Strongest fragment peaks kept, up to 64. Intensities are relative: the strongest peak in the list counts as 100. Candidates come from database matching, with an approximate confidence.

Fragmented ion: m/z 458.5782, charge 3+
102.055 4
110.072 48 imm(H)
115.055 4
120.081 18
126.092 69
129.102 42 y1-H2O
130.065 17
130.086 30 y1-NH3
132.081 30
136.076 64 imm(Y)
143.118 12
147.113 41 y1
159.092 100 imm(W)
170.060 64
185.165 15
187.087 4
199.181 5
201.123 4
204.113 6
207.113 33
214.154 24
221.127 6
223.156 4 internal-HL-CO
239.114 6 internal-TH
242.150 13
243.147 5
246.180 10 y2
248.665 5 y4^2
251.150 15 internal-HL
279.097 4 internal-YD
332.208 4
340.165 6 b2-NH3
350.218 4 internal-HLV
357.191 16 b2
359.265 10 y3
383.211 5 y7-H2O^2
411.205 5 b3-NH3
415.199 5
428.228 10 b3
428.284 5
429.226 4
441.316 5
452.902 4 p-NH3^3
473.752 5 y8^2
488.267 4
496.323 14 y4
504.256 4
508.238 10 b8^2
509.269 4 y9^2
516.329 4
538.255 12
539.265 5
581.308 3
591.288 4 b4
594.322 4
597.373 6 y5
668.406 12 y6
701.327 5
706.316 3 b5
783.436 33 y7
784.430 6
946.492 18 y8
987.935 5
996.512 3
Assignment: (+42.01)-WKAYDATHLVK
Estimated confidence: good
Explained intensity: 57%
Backbone bonds with an ion: 9 of 10
From protein: S-formylglutathione hydrolase (ESD, P10768)
Residues: 199-209
Species: Homo sapiens
Precursor neutral mass: 1372.713 Da
Stretches of unproven order: W1-K2

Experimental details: Derived from Homo sapiens. Sample conditions: method: Q Exactive, LC-MS/MS. Protease used: trypsin. Note that fragmentation was by HCD.